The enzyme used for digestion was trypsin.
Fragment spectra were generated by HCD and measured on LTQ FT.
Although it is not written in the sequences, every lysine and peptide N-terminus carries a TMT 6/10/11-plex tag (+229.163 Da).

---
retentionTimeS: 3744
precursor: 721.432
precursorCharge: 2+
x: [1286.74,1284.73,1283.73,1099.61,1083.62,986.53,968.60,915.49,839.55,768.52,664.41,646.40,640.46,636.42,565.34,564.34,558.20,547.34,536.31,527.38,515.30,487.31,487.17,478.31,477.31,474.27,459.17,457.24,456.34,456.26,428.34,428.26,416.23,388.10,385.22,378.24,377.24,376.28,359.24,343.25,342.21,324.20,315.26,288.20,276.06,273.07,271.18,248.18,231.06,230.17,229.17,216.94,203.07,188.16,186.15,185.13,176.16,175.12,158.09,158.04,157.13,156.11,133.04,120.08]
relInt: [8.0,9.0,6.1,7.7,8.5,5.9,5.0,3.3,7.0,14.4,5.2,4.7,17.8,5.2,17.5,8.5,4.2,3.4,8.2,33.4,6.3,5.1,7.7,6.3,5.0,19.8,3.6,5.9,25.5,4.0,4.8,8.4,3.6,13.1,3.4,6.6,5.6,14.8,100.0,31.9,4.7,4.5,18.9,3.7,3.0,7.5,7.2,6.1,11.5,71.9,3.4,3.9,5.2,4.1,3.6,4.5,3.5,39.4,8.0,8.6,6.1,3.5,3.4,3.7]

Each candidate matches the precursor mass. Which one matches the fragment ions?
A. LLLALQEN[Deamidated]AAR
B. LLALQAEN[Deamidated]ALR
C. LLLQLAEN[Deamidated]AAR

LLALQAEN[Deamidated]ALR, listed as B. Totals of matched b and y ions: 6 for A, 15 for B and 5 for C.

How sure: 99%
Fragment assignments:
* 157.13 = LA-CO internal
* 158.09 = y1-NH3
* 175.12 = y1
* 185.13 = LA internal
* 230.17 = whole tag
* 271.18 = y2-NH3
* 288.20 = y2
* 315.26 = a1
* 342.21 = y3-NH3
* 343.25 = b1
* 359.24 = y3
* 428.34 = a2
* 456.26 = y4-H2O
* 456.34 = b2
* 457.24 = y4-NH3
* 474.27 = y4
* 527.38 = b3
* 640.46 = b4
* 768.52 = b5
* 839.55 = b6
* 915.49 = y8
* 968.60 = b7
* 986.53 = y9
* 1083.62 = b8
* 1099.61 = y10